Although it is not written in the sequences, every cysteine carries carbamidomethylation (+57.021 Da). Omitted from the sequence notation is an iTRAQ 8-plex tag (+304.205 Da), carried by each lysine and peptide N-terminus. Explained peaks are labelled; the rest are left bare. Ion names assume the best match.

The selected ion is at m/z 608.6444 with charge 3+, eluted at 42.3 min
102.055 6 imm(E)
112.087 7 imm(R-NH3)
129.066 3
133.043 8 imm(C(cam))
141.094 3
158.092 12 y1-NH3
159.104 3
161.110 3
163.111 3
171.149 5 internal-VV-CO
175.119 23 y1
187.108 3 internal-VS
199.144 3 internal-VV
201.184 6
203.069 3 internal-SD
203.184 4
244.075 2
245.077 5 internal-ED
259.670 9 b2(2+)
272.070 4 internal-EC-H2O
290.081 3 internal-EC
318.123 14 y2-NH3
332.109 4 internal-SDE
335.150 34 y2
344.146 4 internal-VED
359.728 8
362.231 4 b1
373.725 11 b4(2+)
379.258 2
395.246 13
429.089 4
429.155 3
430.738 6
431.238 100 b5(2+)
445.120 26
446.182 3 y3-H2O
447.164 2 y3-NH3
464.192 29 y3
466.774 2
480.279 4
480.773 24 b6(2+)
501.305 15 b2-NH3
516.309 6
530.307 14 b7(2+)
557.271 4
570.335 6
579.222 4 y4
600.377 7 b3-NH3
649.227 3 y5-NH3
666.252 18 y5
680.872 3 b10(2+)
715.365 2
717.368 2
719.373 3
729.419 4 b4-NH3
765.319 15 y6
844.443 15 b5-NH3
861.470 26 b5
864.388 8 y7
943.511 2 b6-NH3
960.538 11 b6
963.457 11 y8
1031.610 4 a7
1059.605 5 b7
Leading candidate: GRVEDVVVSDECR (prob. 99%)
Modifications: only the fixed ones | Chemical formula: C67[13C]7H126N23[15N]O27S | Theoretical neutral mass: 1822.9150 Da | Precursor error: -2.0 ppm | Backbone bonds with an ion: 11 of 12 | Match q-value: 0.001 | From protein: Glucosamine 6-phosphate N-acetyltransferase (Gnpnat1, A6KDZ8) | Measured neutral mass: 1822.911 Da | Residues whose order the peaks leave open: V3-E4

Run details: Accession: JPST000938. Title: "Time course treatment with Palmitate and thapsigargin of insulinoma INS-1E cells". The origin of the sample is Rattus rattus. Experimental condition: material: INS-1E insulinoma cells; strain: INS-1E. Proteins were digested with trypsin. These are HCD spectra acquired on LTQ Orbitrap Velos.